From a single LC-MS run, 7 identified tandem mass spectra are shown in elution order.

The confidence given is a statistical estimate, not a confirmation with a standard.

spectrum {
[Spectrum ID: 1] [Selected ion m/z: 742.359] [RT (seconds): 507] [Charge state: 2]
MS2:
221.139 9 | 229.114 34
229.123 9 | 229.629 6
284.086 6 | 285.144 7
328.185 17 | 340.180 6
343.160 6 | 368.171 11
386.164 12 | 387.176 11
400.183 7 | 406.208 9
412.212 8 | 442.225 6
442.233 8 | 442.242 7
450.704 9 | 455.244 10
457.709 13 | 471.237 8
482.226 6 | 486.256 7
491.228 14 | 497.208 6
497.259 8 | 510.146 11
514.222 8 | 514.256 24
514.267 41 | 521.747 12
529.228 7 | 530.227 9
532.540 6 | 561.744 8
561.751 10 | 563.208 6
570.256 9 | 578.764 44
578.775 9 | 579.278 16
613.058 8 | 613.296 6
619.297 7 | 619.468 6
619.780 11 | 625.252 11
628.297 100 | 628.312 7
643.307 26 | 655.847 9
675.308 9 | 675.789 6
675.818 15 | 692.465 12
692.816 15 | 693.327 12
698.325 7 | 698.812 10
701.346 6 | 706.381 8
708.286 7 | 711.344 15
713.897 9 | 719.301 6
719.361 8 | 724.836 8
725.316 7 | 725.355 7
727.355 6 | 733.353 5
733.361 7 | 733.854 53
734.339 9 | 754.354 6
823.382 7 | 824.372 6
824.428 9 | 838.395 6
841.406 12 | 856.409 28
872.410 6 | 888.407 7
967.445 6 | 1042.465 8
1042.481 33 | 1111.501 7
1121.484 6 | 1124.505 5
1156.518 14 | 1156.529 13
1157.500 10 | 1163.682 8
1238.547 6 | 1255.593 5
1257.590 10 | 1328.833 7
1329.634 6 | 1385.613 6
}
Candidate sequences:
  VEVNGENVEKETH | 99%
Theoretical neutral mass: 1482.6951 Da
Identified fragments:
  229.114 b2
  328.185 b3
  343.160 int. EVN
  386.164 y3
  400.183 int. EVNG
  442.233 b4
  482.226 b5-NH3
  486.256 int. VEKE
  514.267 y4
  521.747 y9 2+
  570.256 y10-NH3 2+
  578.764 y10 2+
  619.297 y11-H2O 2+
  619.780 y11-NH3 2+
  628.297 b6
  643.307 y5
  692.816 y12 2+
  725.316 b7-NH3
  725.355 y6-NH3
  733.353 precursor-H2O 2+
  733.854 precursor-NH3 2+
  823.382 b8-H2O
  824.372 b8-NH3
  838.395 y7-H2O
  841.406 b8
  856.409 y7
  967.445 y8-H2O
  1042.481 y9
  1156.518 y10
  1238.547 y11-NH3
  1255.593 y11

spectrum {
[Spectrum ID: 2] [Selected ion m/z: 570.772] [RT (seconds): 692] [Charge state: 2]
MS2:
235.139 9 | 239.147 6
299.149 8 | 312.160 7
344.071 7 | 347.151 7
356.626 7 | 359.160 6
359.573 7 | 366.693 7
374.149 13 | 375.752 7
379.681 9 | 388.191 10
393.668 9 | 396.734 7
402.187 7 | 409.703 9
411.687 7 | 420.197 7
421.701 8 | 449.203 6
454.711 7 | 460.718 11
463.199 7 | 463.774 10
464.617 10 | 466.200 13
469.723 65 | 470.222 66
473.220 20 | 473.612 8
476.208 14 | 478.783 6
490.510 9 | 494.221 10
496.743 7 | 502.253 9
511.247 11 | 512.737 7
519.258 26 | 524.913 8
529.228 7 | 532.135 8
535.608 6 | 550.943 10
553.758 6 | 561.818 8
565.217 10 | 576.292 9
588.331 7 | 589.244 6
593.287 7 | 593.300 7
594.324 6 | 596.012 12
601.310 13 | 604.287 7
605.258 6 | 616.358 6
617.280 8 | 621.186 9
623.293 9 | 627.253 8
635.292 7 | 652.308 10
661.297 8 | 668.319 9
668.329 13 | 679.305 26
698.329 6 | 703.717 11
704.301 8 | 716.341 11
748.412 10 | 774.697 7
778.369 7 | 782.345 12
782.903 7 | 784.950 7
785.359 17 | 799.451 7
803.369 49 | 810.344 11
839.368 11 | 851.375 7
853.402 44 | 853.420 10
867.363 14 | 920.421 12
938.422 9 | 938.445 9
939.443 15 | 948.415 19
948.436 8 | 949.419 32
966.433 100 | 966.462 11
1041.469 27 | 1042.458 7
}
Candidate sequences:
  VGMGQKDSYVG | 99%
Theoretical neutral mass: 1139.5281 Da
Identified fragments:
  374.149 int. GMGQ
  402.187 b8 2+
  473.220 b5
  494.221 int. KDSY
  601.310 b6
  668.329 y6
  698.329 b7-H2O
  716.341 b7
  778.369 y7-H2O
  785.359 b8-H2O
  803.369 b8
  853.402 y8
  948.415 b9-H2O
  949.419 b9-NH3
  966.433 b9
  1041.469 y10

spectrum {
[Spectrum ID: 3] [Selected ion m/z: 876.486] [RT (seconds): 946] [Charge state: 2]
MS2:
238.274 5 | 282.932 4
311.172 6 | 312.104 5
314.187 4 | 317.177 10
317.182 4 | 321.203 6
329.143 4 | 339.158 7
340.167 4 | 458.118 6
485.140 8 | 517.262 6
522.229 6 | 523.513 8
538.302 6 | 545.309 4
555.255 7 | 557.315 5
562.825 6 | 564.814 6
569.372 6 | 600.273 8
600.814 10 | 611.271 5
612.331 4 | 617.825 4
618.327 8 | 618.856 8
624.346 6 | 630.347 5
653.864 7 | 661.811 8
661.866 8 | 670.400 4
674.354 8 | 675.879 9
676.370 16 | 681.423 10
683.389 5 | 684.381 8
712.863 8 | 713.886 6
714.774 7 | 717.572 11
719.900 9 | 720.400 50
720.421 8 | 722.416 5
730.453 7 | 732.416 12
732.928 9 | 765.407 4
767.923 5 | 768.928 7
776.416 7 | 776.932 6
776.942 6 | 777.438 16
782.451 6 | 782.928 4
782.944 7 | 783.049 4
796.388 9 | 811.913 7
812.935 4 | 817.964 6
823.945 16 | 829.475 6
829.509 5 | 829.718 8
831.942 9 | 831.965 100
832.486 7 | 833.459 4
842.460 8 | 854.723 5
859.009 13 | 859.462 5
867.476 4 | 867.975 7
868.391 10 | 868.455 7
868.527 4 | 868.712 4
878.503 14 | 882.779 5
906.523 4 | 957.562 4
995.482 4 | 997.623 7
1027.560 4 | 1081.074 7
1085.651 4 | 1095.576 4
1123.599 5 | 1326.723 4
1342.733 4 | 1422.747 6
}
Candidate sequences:
  AQLPQEQKAKIAEQVA | 99%
Theoretical neutral mass: 1750.9577 Da
Protein's organism: Mus musculus
Identified fragments:
  317.182 y3
  517.262 y5
  538.302 b5
  612.331 y6-H2O
  630.347 y6
  720.400 y13 2+
  767.923 y14-H2O 2+
  776.942 y14 2+
  829.475 y8
  831.965 b15 2+
  867.476 precursor-H2O 2+
  867.975 precursor-NH3 2+
  957.562 y9
  1342.733 y12
  1422.747 y13-NH3

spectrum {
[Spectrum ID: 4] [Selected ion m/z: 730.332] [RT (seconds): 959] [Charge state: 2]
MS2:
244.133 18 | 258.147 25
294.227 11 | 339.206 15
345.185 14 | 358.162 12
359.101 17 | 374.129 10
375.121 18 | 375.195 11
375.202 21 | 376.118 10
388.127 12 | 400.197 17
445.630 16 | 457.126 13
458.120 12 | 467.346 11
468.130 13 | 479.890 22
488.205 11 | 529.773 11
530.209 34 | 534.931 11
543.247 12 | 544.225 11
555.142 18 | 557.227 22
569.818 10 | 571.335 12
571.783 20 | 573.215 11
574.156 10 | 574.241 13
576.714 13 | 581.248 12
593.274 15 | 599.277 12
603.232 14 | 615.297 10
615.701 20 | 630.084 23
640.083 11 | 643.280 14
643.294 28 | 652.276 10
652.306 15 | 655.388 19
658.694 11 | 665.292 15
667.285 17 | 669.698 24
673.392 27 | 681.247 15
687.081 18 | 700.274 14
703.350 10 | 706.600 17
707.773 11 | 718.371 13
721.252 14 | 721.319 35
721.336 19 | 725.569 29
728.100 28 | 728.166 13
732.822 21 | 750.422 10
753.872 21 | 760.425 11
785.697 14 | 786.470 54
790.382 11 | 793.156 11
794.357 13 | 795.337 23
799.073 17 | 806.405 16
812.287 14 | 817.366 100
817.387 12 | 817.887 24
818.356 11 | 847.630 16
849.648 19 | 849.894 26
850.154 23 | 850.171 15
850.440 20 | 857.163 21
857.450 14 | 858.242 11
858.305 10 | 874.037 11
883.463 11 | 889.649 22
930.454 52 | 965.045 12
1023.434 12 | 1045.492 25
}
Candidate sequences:
  GVEEDLSPEEAER | 90%
Theoretical neutral mass: 1458.6474 Da
Protein's organism: Mus musculus
Identified fragments:
  258.147 a3
  375.195 y3
  530.209 b5
  615.297 a6
  643.280 y11-H2O 2+
  643.294 b6
  652.276 y11 2+
  721.319 precursor-H2O 2+
  817.366 y7
  930.454 y8
  1045.492 y9

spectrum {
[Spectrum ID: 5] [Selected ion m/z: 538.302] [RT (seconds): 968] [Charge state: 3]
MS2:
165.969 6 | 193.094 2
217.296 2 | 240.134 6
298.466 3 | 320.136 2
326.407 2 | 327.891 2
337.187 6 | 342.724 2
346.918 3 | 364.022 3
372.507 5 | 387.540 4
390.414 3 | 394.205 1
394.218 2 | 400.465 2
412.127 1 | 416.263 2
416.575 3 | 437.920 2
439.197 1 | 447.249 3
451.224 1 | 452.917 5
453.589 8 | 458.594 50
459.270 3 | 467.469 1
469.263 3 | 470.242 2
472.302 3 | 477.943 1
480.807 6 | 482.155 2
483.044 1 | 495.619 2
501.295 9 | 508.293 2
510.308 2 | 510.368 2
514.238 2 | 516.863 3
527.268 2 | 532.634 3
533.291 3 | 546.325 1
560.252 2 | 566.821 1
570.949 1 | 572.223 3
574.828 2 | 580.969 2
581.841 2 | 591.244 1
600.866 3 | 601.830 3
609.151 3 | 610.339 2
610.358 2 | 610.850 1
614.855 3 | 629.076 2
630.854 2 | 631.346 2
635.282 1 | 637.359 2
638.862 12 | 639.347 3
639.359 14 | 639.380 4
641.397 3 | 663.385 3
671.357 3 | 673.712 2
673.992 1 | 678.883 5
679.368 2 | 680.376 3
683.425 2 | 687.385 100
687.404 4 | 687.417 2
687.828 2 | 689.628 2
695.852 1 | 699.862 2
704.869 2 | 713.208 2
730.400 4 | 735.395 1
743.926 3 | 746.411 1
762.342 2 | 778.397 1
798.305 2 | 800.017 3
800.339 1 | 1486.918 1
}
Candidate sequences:
  [Gln->pyro-Glu]-QKPGGSDFLRKRLQ | 90%
Theoretical neutral mass: 1611.8845 Da
Protein's organism: Mus musculus
Identified fragments:
  240.134 b2
  337.187 b3
  394.205 b4
  416.263 y3
  451.224 b5
  458.594 y12 3+
  472.302 y7-NH3 2+
  480.807 y7 2+
  501.295 y13 3+
  532.634 precursor-NH3 3+
  581.841 y9 2+
  601.830 y10-NH3 2+
  610.358 y10 2+
  635.282 b7-H2O
  638.862 y11 2+
  639.359 y11 2+ isotope
  678.883 y12-NH3 2+
  683.425 y5-NH3
  687.385 y12 2+

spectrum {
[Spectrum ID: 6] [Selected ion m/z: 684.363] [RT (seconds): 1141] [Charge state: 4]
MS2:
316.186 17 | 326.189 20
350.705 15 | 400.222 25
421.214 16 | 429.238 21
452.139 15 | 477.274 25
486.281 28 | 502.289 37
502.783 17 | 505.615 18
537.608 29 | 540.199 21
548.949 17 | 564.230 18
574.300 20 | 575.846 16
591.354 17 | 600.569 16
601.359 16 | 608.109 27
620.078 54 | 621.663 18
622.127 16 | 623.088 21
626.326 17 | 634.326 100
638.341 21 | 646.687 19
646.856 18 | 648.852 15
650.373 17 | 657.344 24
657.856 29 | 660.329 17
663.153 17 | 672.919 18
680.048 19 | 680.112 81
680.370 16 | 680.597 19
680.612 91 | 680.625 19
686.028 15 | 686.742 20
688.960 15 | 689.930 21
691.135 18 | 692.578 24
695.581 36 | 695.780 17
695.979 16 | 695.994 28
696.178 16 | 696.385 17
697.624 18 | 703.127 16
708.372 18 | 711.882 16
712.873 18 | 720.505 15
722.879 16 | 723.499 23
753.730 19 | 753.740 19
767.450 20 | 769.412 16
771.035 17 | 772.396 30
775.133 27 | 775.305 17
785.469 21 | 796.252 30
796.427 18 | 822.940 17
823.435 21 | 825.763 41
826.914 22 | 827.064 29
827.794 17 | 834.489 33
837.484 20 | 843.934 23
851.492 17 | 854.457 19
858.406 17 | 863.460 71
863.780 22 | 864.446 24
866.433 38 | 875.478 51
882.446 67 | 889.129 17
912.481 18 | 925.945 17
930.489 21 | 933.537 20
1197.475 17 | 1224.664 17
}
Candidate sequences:
  ALRYTTKHLNDETTSKQIRSMLQ | 99%
Theoretical neutral mass: 2733.4232 Da
Protein's organism: Mus musculus
Identified fragments:
  400.222 b10 3+
  429.238 y7-H2O 2+
  477.274 b8-H2O 2+
  486.281 b8 2+
  502.289 y8 2+
  548.949 b14 3+
  634.326 y5
  638.341 y11-NH3 2+
  646.856 y11 2+
  657.344 b11 2+
  680.112 precursor-NH3 4+
  712.873 b12-H2O 2+
  772.396 b13 2+
  825.763 b21 3+
  834.489 b7
  863.460 b22 3+
  866.433 b15 2+
  875.478 y7
  882.446 y15 2+
  930.489 b16 2+

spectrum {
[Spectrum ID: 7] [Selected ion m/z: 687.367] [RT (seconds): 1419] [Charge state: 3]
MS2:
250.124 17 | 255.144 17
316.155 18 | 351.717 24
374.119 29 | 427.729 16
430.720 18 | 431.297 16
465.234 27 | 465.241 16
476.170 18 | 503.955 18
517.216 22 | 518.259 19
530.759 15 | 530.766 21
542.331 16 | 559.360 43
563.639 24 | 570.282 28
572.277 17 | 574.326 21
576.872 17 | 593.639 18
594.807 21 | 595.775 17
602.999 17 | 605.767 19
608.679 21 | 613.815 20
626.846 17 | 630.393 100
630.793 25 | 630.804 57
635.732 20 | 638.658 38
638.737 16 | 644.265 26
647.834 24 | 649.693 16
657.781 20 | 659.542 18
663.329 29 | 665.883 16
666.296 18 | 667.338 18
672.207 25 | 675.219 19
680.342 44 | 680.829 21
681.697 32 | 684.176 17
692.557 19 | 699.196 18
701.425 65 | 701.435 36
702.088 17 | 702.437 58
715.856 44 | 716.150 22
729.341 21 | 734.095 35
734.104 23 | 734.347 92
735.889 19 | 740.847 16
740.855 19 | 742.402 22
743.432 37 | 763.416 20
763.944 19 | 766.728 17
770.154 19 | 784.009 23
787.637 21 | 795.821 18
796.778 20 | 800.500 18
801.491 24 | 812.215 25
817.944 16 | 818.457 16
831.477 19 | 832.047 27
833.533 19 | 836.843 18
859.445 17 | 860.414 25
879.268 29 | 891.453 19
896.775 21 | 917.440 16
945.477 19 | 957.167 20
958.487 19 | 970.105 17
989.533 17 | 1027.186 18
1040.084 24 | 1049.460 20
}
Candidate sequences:
  DEETVRKAMEAVAAQGKVK | 99%
Theoretical neutral mass: 2059.0732 Da
Protein's organism: Mus musculus
Identified fragments:
  374.119 b3
  431.297 y4
  465.241 b8 2+
  530.759 b9 2+
  542.331 y5-NH3
  559.360 y5
  630.393 y6
  630.793 b11 2+
  665.883 y13 2+
  680.342 b12 2+
  681.697 precursor-NH3 3+
  701.435 y7
  715.856 b13 2+
  800.500 y8

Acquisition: The sample derives from Mus musculus. The sample: material: kidney; extract: endogenous peptide extract. Sample preparation did not include digestion with a protease. Instrument for these spectra: timsTOF HT.